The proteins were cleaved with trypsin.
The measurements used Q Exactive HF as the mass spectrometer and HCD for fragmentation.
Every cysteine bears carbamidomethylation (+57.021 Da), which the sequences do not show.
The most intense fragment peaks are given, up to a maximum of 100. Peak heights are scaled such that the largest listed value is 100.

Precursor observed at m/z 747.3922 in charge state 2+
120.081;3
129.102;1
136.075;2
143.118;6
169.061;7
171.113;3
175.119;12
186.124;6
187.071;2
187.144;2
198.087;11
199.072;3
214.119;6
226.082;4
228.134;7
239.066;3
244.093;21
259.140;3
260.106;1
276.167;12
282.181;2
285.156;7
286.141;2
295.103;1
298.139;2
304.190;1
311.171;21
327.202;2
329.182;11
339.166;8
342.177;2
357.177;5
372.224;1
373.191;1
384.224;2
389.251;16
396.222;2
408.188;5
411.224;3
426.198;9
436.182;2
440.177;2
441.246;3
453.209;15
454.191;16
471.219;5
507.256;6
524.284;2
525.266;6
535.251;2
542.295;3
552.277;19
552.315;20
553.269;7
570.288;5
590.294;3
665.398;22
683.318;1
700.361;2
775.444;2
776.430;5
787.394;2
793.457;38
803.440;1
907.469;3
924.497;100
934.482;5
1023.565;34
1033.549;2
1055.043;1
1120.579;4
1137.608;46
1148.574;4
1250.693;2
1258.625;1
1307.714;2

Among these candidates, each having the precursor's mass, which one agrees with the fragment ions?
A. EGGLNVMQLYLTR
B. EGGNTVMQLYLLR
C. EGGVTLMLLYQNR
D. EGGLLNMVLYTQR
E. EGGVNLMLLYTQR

Option: A; peptide: EGGLNVMQLYLTR. Matched b and y ion counts: 16 for A, 5 for B, 5 for C, 7 for D and 8 for E.

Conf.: 99%
Matched peaks: imm(Y) = 136.075 | int. GL-CO = 143.118 | b2-H2O = 169.061 | int. GL = 171.113 | y1 = 175.119 | int. NV-CO = 186.124 | b2 = 187.071 | int. NV = 214.119 | b3-H2O = 226.082 | int. LN = 228.134 | b3 = 244.093 | y2-NH3 = 259.140 | int. MQ = 260.106 | y2 = 276.167 | int. GLN = 285.156 | int. LNV = 327.202 | a4 = 329.182 | b4-H2O = 339.166 | int. GGLN = 342.177 | b4 = 357.177 | y3-NH3 = 372.224 | int. MQL = 373.191 | int. GLNV = 384.224 | y3 = 389.251 | b5-H2O = 453.209 | b5-NH3 = 454.191 | b5 = 471.219 | a6 = 542.295 | b6-H2O = 552.277 | y4 = 552.315 | b6 = 570.288 | y5 = 665.398 | b7-H2O = 683.318 | y6-H2O = 775.444 | y6-NH3 = 776.430 | y6 = 793.457 | y7-NH3 = 907.469 | y7 = 924.497 | y8 = 1023.565 | y9-NH3 = 1120.579 | y9 = 1137.608 | y10 = 1250.693 | y11 = 1307.714